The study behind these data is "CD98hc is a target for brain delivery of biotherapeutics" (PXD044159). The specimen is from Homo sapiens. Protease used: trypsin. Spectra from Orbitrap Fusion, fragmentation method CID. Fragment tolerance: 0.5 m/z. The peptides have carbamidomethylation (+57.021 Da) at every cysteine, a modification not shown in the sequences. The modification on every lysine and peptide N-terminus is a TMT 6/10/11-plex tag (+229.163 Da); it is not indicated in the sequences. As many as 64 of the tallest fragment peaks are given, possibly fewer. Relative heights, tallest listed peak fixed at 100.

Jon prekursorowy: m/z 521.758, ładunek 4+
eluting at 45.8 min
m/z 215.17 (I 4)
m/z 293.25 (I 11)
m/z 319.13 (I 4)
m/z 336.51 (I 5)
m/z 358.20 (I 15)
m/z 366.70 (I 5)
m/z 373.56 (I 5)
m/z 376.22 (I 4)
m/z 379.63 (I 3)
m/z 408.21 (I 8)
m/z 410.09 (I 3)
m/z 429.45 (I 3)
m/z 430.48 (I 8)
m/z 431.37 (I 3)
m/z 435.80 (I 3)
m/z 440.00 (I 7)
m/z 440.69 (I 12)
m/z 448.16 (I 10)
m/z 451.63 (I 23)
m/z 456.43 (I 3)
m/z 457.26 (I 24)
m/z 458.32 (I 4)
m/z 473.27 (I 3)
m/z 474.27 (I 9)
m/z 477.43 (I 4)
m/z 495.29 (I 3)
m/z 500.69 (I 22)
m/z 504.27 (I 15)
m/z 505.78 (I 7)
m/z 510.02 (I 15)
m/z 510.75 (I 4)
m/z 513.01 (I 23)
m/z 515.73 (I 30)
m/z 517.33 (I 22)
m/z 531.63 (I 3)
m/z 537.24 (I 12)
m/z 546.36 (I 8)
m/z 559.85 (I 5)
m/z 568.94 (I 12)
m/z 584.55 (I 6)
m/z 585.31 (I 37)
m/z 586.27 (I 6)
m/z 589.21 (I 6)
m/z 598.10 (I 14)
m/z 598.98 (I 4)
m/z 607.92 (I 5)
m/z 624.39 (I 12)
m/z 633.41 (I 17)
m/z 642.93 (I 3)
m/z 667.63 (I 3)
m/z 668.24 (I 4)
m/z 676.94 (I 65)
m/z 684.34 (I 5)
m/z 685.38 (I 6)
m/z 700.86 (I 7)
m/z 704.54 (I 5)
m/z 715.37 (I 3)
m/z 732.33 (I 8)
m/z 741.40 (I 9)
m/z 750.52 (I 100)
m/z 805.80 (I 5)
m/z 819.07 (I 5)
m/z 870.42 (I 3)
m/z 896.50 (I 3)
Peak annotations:
ion	m/z
y3	319.13
y4	448.16
y6	684.34
y7	870.42
y7^2	435.80
y8^2	504.27
y9^2	568.94
y10^2	633.41
y11^2	676.94
y11^3	451.63
y12^3	500.69
b1	358.20
b2	457.26
b4	732.33
b8^2	607.92
b9^2	700.86
b11^2	819.07
b11^3	546.36
y10-18^2	624.39
b4-17	715.37
y5^2 or b3^2	293.25
b3 or y5	585.31
b10-18^2 or y12-18^2	741.40
b10^2 or y12^2	750.52
precursor-18^4	517.33
b2 M+1	458.32
Plausible peptides:
- QVQFSEEHWVHESGR | 0.99
PTMs: only the fixed ones
Formula: C89[13C]4H135N26[15N]O28
Matched intensity: 64%
Species: Homo sapiens
Order taken from the database: V10-H11, S13-R15